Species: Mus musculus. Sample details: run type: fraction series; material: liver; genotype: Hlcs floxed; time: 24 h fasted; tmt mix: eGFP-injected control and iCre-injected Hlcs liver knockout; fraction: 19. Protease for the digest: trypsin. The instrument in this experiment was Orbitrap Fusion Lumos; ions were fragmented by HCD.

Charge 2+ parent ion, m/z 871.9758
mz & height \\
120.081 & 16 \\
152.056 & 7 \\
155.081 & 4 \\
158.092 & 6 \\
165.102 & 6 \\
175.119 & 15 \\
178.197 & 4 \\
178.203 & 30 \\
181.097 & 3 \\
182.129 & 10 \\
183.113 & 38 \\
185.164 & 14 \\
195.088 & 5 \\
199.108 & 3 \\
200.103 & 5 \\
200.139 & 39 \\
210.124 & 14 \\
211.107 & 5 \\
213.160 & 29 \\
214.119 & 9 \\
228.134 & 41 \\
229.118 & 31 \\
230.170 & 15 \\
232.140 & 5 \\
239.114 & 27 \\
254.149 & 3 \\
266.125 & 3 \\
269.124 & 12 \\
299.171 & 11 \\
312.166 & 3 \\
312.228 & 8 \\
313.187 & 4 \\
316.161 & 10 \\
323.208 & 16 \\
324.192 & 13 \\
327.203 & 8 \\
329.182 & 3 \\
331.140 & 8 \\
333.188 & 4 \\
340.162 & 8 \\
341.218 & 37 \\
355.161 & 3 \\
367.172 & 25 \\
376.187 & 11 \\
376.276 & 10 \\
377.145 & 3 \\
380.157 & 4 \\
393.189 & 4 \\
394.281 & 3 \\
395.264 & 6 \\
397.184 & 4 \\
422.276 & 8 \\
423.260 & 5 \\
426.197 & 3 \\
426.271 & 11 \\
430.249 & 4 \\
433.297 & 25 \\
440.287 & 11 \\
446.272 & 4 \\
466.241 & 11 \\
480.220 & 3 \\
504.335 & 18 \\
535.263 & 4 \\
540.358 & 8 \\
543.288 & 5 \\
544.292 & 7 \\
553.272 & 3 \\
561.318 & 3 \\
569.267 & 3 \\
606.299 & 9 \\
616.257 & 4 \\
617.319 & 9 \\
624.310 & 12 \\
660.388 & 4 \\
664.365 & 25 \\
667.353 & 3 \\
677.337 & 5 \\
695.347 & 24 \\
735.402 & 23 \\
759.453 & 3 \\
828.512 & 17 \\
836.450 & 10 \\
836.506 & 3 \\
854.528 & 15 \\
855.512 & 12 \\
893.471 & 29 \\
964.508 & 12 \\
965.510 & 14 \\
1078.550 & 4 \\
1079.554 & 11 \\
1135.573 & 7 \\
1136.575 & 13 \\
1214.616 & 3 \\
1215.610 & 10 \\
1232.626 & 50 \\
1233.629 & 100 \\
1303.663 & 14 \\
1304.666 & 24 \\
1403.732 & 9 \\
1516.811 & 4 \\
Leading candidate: QVLVAPGNAGTAC[Carbamidomethyl]AGK[TMT6plex] (confidence 0.99)
Chemical formula: C71[13C]4H128N21[15N]O23S
Theoretical neutral mass: 1741.9348 Da
Error: +1.3 ppm
Protein's organism: Mus musculus
Measured neutral mass: 1741.937 Da
Stretches of unproven order: Q1-V2
Labelled peaks: 200.139 [a2]; 210.124 [b2-H2O]; 211.107 [b2-NH3]; 228.134 [b2]; 230.170 [tag ion]; 269.124 [int(PGN)]; 312.228 [int(VLV)]; 323.208 [b3-H2O]; 324.192 [b3-NH3]; 340.162 [int(APGN)]; 341.218 [b3]; 376.276 [y1]; 397.184 [int(PGNAG)]; 422.276 [b4-H2O]; 423.260 [b4-NH3]; 433.297 [y2]; 440.287 [b4]; 504.335 [y3]; 664.365 [y4]; 735.402 [y5]; 836.450 [y6]; 893.471 [y7]; 964.508 [y8]; 965.510 [y8 isotope]; 1078.550 [y9]; 1135.573 [y10]; 1214.616 [y11-H2O]; 1215.610 [y11-NH3]; 1232.626 [y11]; 1303.663 [y12]